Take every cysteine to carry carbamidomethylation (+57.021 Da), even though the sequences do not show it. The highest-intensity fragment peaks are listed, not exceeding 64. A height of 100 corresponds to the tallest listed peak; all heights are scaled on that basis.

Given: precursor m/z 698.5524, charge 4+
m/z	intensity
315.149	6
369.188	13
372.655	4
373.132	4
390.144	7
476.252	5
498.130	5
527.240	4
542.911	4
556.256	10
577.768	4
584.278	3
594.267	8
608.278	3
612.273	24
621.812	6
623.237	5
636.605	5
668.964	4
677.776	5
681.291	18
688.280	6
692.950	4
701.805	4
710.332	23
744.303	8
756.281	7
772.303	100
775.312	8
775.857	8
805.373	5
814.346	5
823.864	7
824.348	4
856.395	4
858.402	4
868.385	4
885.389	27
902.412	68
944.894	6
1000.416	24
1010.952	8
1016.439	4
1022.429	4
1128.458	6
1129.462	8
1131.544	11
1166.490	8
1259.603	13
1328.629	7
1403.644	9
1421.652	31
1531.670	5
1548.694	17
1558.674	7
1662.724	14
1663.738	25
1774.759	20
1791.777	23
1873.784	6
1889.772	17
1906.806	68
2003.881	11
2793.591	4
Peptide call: RPDGEGCIDENECQTKPGICENGR
Confidence: 0.99
Could also be: none in contention
Modifications: only the fixed ones
Theoretical neutral mass: 2790.1756 Da
Mass error: +1.8 ppm
Explained intensity: 68%
Bonds covered: 13 of 23
Precursor neutral mass: 2790.180 Da
Peak annotations:
ion	m/z
b3	369.188
internal CQT	390.144
a6	584.278
b6-H2O	594.267
b6	612.273
b12-H2O(2+)	677.776
y12-NH3(2+)	701.805
y12(2+)	710.332
b7	772.303
y7	805.373
b8	885.389
y8	902.412
y16-H2O(2+)	944.894
b9	1000.416
b18(2+)	1022.429
b10	1129.462
y10	1131.544
y11	1259.603
y13-NH3	1531.670
y13	1548.694
y14	1662.724
y14+i	1663.738
y15-NH3	1774.759
y15	1791.777
b16	1889.772
y16	1906.806

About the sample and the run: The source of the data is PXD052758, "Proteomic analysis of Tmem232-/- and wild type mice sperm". Sampled organism(s): Mus musculus. Digestion: trypsin. Instrument | timsTOF Pro. Fragment m/z values are singly charged equivalents where a charge could be assigned, and as recorded otherwise.